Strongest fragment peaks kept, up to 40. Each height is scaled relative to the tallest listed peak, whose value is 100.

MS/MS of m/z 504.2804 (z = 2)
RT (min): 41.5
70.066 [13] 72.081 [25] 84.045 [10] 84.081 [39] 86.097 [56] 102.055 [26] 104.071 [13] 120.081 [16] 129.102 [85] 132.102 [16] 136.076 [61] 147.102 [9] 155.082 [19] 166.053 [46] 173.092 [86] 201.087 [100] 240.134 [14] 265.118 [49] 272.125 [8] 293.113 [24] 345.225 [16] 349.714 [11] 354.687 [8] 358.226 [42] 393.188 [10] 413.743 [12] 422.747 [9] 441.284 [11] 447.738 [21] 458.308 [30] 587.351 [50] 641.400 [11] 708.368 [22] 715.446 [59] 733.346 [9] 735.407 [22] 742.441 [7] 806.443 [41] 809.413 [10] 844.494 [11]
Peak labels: 132.102 is y1 +L, 345.225 is y3 +GR, 458.308 is y4 +L, 587.351 is y5 +E, 715.446 is y6 +K, 358.226 is y6(2+), 844.494 is y7 +E, 422.747 is y7(2+), 293.113 is b2 +YE, 441.284 is y4-NH3, 349.714 is y6-NH3(2+), 413.743 is y7-H2O(2+), 265.118 is a2, 84.045 is Imm-E-H2O, 84.081 is Imm-K-NH3, 86.097 is Imm-L/I, 102.055 is Imm-E, 136.076 is Imm-Y
Best hit: YEKELGRL
Conf.: secure, 99%
PTMs: none | Molecular formula: C45H74N12O14 | Intensity explained: 47% | Bond coverage: 6 of 7 | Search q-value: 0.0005 | Source protein: Interferon-induced protein with tetratricopeptide repeats 3 (IFIT3, O14879) | Residues: 438-445 | Precursor neutral mass: 1006.546 Da | Order not fixed by the main ion series: G6-R7

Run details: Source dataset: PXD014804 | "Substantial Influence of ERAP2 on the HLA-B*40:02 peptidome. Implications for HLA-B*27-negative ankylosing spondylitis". Sampled organism(s): Homo sapiens. Sample conditions: strain: HMy2.C1R transfected with HLA-B*40:02; material: B lymphoblastoid cells; extract: HLA class I-bound peptides (W6/32 immunoaffinity, acid elution). There was no protease digestion in this experiment. The fragmentation method was HCD, and the measurements were made on Q Exactive.